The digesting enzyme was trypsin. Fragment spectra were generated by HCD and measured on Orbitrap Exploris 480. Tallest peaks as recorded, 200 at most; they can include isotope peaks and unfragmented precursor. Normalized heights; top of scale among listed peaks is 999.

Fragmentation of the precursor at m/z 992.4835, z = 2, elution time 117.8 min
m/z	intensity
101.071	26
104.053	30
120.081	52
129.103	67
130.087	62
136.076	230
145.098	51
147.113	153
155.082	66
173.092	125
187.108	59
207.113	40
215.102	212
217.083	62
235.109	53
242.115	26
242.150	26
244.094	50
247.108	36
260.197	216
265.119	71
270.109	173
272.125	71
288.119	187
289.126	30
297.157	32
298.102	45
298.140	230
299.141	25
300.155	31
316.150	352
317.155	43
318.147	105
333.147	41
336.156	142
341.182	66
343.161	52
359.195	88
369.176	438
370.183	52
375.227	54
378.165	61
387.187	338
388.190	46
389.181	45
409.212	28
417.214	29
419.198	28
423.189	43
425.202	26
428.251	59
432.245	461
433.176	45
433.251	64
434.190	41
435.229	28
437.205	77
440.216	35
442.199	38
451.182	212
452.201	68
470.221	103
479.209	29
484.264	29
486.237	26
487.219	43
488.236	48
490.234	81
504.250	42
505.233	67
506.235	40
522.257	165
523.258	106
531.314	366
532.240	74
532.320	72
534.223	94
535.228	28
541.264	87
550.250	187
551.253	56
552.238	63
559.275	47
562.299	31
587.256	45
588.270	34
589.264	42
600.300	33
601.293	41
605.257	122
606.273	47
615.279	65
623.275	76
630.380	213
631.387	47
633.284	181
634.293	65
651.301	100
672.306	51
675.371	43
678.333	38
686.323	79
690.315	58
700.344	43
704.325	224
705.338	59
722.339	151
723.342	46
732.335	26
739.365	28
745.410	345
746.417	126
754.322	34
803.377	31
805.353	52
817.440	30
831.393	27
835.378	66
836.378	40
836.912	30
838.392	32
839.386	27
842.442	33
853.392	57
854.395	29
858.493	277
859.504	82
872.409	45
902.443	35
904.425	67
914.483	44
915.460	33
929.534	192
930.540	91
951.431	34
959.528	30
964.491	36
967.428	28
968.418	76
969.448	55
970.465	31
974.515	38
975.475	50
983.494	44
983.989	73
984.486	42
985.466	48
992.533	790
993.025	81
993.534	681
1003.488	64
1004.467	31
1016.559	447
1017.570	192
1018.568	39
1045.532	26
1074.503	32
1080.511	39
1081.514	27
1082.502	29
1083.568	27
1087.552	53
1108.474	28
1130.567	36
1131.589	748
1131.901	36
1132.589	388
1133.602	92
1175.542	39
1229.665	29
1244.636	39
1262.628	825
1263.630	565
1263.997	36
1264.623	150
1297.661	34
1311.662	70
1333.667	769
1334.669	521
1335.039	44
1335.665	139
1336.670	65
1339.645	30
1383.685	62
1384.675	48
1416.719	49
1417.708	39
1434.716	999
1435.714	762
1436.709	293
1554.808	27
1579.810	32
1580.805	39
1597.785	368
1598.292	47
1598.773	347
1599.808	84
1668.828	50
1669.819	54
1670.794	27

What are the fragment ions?
- y(14), 1434.716
- y(12), 1262.628
- y(13), 1333.667
- y(14) isotope, 1435.714
- y(11), 1131.589
- y(12) isotope, 1263.630
- y(13) isotope, 1334.669
- y(4), 432.245
- y(10), 1016.559
- b(4)-H2O, 369.176
- y(11) isotope, 1132.589
- y(15), 1597.785
- y(5), 531.314
- b(3), 316.150
- y(7), 745.410
- b(4), 387.187
- y(14) 2nd isotope, 1436.709
- y(8), 858.493
- Imm-Y, 136.076
- b(3)-H2O, 298.140
- b(7)-H2O, 704.325
- y(2), 260.197
- y(6), 630.380
- b(2), 215.102
- internal-DTAY, 451.182
- y(9), 929.534
- y(10) isotope, 1017.570
- b(5), 550.250
- internal-DTA, 288.119
- b(6)-H2O, 633.284
- internal-DTA-H2O, 270.109
- a(5), 522.257
- y(1), 147.113
- b(7), 722.339
- y(12) 2nd isotope, 1264.623
- internal-TAY, 336.156
- y(13) 2nd isotope, 1335.665
- y(7) isotope, 746.417
- internal-TA, 173.092
- a(5) isotope, 523.258
- internal-TAY-H2O, 318.147
- b(6), 651.301
- y(9) isotope, 930.540
- a(4), 359.195
- y(8) isotope, 859.504
- internal-TAYT, 437.205
- b(5)-H2O, 532.240
- y(5) isotope, 532.320
- internal-YT, 265.119
- internal-VGD, 272.125
- y(1)-H2O, 129.103
- internal-TA-H2O, 155.082
- y(13) 3rd isotope, 1336.670
- y(4) isotope, 433.251
- y(1)-NH3, 130.087
- internal-DT, 217.083
- a(2), 187.108
- b(5) isotope, 551.253
- y(16) isotope, 1669.819
- y(3), 375.227
- internal-AY, 235.109
- b(4)-H2O isotope, 370.183
- internal-TA-CO, 145.098
- y(16), 1668.828
- y(14)-H2O, 1416.719
- y(6) isotope, 631.387
- b(7) isotope, 723.342
- b(4) isotope, 388.190
- b(3) isotope, 317.155
- internal-AY-CO, 207.113
- y(10) 2nd isotope, 1018.568
- y(12)-H2O, 1244.636
- internal-YT-H2O, 247.108
- internal-AID, 300.155
- Imm-M, 104.053
- b(11)-H2O, 1108.474
- b(3)-H2O isotope, 299.141

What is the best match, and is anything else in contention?
VDTAYTAMDSAIDVVGDIK
Conf.: 99%

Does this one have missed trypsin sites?
No.